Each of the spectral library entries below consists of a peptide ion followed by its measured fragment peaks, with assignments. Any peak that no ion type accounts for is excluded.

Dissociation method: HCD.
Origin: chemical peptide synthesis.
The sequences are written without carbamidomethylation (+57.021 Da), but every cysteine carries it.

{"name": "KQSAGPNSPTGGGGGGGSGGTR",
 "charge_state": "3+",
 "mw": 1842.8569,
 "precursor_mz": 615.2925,
 "mz": [171.113, 199.108, 212.103, 229.093, 240.133, 353.166, 376.688, 381.679, 385.693, 390.209, 415.228, 472.253, 477.241, 480.219, 528.744, 534.264, 537.750, 572.255, 581.267, 591.285, 609.291, 648.306, 683.346, 687.312, 705.327, 715.326, 752.368, 762.348, 770.379, 819.370, 876.392, 968.484, 977.438, 1056.480, 1074.489],
 "rel": [13, 13, 8, 8, 8, 8, 10, 9, 14, 23, 12, 17, 18, 7, 14, 28, 74, 9, 12, 45, 16, 54, 32, 8, 60, 10, 23, 66, 64, 59, 100, 14, 48, 10, 26],
 "annotation": ["int(PT-28)", "int(PT)", "int(PN)", "int(GGGG)", "b2-17", "y9(2+)", "b8-18(2+)", "y10(2+)", "b8(2+)", "y4", "b4", "b5", "y5", "y13-18(2+)", "y14-18(2+)", "y6", "y14(2+)", "y15-18(2+)", "y15(2+)", "y7", "parent-18(3+)", "y8", "b7", "y9-18", "y9", "y18(2+)", "b8-18", "y10", "b8", "y11", "y12", "b10", "y13", "y14-18", "y14"]}
ID confidence: 99%

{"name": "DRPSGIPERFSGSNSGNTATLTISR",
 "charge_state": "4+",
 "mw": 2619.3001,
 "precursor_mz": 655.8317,
 "mz": [375.231, 476.282, 589.368, 620.627, 626.314, 650.317, 651.328, 651.577, 651.830, 690.416, 693.838, 750.862, 761.455, 794.380, 822.889, 879.909, 921.426, 930.442, 1007.475],
 "rel": [19, 69, 44, 42, 15, 20, 53, 51, 55, 100, 14, 39, 39, 30, 60, 55, 14, 17, 15],
 "annotation": ["y3", "y4", "y5", "b18(3+)", "b6", "b12(2+)", "parent-18(4+)", "parent-17(4+)", "parent-17(4+) 13C", "y6", "b13(2+)", "b14(2+)", "y7", "b15(2+)", "b16(2+)", "b17(2+)", "b18-18(2+)", "b18(2+)", "b20-18(2+)"]}
ID confidence: 99%